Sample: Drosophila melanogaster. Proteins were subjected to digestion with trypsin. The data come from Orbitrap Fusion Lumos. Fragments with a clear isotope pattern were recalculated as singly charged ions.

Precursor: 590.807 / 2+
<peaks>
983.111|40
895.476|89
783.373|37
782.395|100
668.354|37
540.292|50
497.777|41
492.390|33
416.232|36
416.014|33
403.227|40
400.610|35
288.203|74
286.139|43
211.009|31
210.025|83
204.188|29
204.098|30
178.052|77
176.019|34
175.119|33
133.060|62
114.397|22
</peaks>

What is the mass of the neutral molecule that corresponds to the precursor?
Neutral mass = 2 × (m/z − 1.00728) = 1179.599 Da.

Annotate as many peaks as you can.
y(1) +R = 175.119; y(2) +L = 288.203; y(3) +D = 403.227; y(4) +H = 540.292; y(5) +Q = 668.354; y(6) +N = 782.395; y(7) +L = 895.476; y(8) 2+ +V = 497.777; b(3) +ADV = 286.139

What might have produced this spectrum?
ADVLNQHDLR (0.99)

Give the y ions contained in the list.
y1, y2, y3, y4, y5, y6, y7 and y8.